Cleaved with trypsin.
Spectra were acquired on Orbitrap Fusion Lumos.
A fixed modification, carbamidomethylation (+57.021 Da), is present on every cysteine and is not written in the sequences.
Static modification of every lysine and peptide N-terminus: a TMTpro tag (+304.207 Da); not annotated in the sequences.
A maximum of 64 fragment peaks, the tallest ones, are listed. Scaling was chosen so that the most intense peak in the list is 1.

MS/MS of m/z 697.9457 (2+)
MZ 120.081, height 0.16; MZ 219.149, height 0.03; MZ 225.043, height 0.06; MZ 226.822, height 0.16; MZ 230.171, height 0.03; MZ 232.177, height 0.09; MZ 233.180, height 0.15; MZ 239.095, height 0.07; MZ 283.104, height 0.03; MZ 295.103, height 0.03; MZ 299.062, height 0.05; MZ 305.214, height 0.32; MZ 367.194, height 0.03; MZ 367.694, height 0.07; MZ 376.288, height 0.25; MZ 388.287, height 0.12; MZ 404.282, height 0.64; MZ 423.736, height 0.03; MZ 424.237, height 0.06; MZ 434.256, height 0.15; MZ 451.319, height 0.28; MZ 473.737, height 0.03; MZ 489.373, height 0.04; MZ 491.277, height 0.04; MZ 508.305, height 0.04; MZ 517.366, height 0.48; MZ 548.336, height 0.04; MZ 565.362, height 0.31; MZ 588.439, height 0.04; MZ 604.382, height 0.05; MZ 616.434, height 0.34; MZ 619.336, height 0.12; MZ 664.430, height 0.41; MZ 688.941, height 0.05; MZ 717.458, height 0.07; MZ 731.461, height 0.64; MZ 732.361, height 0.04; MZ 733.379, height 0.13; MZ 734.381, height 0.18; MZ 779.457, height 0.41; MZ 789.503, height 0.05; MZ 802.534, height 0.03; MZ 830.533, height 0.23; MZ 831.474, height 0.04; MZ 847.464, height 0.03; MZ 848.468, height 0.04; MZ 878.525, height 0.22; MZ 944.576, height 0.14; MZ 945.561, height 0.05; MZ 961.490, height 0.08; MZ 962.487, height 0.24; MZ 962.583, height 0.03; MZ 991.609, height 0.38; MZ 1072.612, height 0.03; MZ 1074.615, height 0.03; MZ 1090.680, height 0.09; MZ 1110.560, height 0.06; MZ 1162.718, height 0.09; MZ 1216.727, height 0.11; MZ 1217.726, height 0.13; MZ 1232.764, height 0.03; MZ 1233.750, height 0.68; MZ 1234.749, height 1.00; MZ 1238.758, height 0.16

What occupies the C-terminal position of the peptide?
Lysine, symbol K.

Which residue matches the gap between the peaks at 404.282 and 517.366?
The gap comes to 113.084. The residue that fits is leucine or isoleucine (L/I), residue mass 113.084.

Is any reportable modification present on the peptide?
Nope.

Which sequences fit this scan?
VLVDVNK
Estimated probability: 0.99
Close rivals: none found

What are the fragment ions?
y1 = 451.319 | y2 = 565.362 | y3 = 664.430 | y4 = 779.457 | y5 = 878.525 | y6 = 991.609 | b1 = 404.282 | b2 = 517.366 | b3 = 616.434 | b4 = 731.461 | b5 = 830.533 | b6 = 944.576 | y2-NH3 = 548.336 | a1 = 376.288 | a2 = 489.373 | a3 = 588.439 | a5 = 802.534 | prec-H2O++ = 688.941 | cleaved tag = 305.214

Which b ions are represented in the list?
b1, b2, b3, b4, b5 and b6.

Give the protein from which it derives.
Protease (Bd2692, Q6MJS6), residues 57 to 63.

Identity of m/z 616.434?
m/z 616.434 = b3; the first 3 residues (VLV), charge 1+.

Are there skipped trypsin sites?
It has none.